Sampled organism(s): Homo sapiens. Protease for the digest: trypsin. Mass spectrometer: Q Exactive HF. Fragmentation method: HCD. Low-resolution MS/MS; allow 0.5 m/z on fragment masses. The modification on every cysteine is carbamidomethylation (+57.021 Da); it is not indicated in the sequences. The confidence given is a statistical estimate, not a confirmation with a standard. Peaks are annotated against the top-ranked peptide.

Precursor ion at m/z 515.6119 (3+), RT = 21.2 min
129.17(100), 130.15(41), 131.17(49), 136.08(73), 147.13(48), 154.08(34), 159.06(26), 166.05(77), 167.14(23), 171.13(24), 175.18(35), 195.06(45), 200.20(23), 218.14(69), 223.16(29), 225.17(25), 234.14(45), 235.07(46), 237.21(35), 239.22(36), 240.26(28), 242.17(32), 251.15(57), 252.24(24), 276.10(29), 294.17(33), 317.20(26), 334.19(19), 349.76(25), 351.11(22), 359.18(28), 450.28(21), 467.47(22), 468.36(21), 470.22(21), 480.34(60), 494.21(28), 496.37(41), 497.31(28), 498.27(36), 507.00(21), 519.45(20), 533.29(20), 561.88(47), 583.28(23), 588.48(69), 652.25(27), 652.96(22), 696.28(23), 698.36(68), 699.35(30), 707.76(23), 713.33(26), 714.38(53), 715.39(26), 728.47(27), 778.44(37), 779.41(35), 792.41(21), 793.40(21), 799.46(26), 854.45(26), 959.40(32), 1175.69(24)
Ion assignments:
| m/z | ion |
|---|---|
| 147.13 | y1 +K |
| 218.14 | y2 +A |
| 317.20 | y3 +V |
| 159.06 | y3^2 |
| 480.34 | y4 +Y |
| 854.45 | y7 +CTI |
| 496.37 | y8^2 +H |
| 1175.69 | y10 +PS |
| 588.48 | y10^2 |
| 652.25 | y11^2 +K |
| 242.17 | b2 +LQ |
| 234.14 | b4^2 +KP |
| 533.29 | b9^2 |
| 129.17 | y1-H2O |
| 200.20 | y2-H2O |
| 450.28 | b4-NH3 |
| 136.08 | Imm-Y |
Shortlist:
1. LQKPSHCTIYVAK (99%)
Modifications: only the fixed ones; Backbone bonds with an ion: 9 of 12; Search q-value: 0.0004; Measured neutral mass: 1543.814 Da; Termini: one end was not made by the enzyme